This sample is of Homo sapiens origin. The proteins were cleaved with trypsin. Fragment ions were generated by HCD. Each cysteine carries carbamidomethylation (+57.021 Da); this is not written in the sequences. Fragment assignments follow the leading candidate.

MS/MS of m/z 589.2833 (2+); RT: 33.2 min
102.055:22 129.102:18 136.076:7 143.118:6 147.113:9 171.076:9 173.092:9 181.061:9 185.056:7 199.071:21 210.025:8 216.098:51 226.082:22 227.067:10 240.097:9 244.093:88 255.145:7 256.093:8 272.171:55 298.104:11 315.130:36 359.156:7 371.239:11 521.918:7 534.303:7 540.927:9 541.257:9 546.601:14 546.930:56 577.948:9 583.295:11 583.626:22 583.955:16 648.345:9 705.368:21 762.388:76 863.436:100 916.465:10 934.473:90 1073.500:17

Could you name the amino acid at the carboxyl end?
It is arginine (R).

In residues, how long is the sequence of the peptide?
Number of residues: 11.

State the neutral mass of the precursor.
First m/z − 1.00728, then × 2: 1176.552 Da.

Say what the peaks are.
m/z 272.171: y2+ +PR
m/z 371.239: y3+ +V
m/z 534.303: y4+ +Y
m/z 648.345: y5+ +N
m/z 705.368: y6+ +G
m/z 762.388: y7+ +G
m/z 863.436: y8+ +T
m/z 934.473: y9+ +A
m/z 244.093: b2+ +NE
m/z 315.130: b3+ +A
m/z 255.145: y2-NH3+
m/z 916.465: y9-H2O+
m/z 226.082: b2-H2O+
m/z 227.067: b2-NH3+
m/z 298.104: b3-NH3+
m/z 216.098: a2+
m/z 173.092: int(AT)
m/z 359.156: int(EATG)
m/z 102.055: imm. E
m/z 136.076: imm. Y

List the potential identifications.
* NEATGGNYVPR [high]

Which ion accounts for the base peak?
Ion: y8+. m/z: 863.436. Corresponds to the last 8 residues (TGGNYVPR), charge 1+.

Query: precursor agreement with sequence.
The calculated m/z equals 589.2835; accordingly, the error equals -0.3 ppm.